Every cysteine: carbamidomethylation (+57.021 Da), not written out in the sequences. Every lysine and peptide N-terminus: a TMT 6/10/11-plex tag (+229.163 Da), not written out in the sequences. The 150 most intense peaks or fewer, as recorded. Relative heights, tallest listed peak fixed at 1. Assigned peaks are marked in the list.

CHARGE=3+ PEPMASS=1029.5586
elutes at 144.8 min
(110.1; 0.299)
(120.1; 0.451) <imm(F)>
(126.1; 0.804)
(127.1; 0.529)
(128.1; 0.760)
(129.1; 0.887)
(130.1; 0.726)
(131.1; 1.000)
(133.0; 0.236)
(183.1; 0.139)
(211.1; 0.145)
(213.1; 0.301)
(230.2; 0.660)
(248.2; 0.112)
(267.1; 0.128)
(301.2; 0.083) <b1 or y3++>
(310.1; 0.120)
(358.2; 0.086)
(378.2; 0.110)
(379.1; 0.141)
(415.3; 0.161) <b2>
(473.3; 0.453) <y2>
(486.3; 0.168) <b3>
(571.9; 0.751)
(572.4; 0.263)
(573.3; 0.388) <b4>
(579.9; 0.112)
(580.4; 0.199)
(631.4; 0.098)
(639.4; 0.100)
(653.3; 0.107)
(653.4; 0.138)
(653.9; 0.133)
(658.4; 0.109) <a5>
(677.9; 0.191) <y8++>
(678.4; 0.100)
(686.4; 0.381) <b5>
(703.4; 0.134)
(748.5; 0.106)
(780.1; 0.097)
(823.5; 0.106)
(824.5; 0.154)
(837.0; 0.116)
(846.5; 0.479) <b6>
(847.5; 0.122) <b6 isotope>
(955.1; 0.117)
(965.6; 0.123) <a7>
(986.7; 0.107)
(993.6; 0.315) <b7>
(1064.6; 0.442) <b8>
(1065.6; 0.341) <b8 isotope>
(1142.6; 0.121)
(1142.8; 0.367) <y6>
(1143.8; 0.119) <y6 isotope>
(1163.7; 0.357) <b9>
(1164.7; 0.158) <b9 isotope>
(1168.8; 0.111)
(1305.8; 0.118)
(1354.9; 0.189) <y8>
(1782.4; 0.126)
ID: ANASICFAVPDPLM(+15.99)PDPSKQPK
How sure: very high
PTMs: oxidation on M14
Theoretical neutral mass: 3085.6549 Da
Precursor error: -0.3 ppm
Bonds covered: 11 of 21
Neutral mass: 3085.654 Da
Order taken from the database: A1-N2, P10-M14, P15-D16, P17-Q20, P21-K22

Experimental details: Species: Mus musculus. 4xS1m aptamer RNA affinity pulldown from cryomilled lysates, RNase A elution, reduction/alkylation, trypsin digestion, C18 desalting, TMT 6plex labelling; nano-UPLC C18 180 min gradient, Orbitrap Elite data-dependent top-15 HCD. Conditions of this sample: strain: FVB; material: embryo lysate; time: embryonic day 11.5; extract: 4xS1m aptamer RNA pulldown, RNase A eluate. The peptides result from digestion with trypsin. For these measurements the instrument was LTQ Orbitrap Elite and fragmentation was done by HCD. MS2 resolution: low (0.5 m/z tolerance).